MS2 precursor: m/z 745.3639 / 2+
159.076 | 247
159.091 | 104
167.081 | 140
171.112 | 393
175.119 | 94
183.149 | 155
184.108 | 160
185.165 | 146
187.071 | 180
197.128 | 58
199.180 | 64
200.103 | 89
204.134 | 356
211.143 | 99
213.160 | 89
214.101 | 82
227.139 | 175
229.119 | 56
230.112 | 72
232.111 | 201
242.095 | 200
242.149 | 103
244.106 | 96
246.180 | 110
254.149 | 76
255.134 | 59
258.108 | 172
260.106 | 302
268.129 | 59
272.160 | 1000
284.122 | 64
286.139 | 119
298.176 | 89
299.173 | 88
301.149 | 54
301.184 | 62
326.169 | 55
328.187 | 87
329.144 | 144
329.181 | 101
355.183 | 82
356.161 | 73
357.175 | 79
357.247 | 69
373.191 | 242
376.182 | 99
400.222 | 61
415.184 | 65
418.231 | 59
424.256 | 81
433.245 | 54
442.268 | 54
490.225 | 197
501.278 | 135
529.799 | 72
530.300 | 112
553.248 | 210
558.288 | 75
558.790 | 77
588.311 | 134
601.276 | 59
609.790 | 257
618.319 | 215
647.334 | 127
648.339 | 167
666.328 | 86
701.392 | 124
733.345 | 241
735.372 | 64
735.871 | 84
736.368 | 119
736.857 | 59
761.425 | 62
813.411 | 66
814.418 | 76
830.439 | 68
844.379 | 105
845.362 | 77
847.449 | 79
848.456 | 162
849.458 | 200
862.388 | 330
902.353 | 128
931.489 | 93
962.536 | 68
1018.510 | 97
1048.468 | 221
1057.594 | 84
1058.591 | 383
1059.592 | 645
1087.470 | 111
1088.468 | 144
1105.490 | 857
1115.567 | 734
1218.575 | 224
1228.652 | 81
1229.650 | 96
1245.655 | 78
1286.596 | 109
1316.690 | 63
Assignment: TGLLGWEDKNGDGK
ID confidence: 0.99
Other candidates: none close
Monoisotopic mass: 1488.7209 Da
Precursor error: -5.1 ppm
Backbone bonds with an ion: 10 of 13
Protein match: Sodium/solute symporter family protein (SPO1810, Q5LSF8)
Position in protein: 340-353
Precursor neutral mass: 1488.713 Da
Labelled peaks: b2 at 159.076, W immonium at 159.091, y2 at 204.134, b3-H2O at 254.149, b3 at 272.160, y3-H2O at 301.149, y4 at 376.182, b5-H2O at 424.256, b5 at 442.268, y5 at 490.225, y10^2 at 553.248, y11-NH3^2 at 601.276, y11^2 at 609.790, y6 at 618.319, y12^2 at 666.328, y7 at 733.345, p-H2O^2 at 736.368, p-NH3^2 at 736.857, y8-H2O at 844.379, y8-NH3 at 845.362, y8 at 862.388, y9 at 1048.468, y10-H2O at 1087.470, y10-NH3 at 1088.468, y10 at 1105.490, y11 at 1218.575, b12 at 1286.596

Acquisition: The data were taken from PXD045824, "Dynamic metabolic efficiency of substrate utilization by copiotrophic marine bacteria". The study covers Alteromonas macleodii and Ruegeria pomeroyi DSS-3. Experimental condition: strain: DSS-3; material: cells; medium: acetate. The enzyme used for digestion was trypsin. Spectra from Orbitrap Fusion.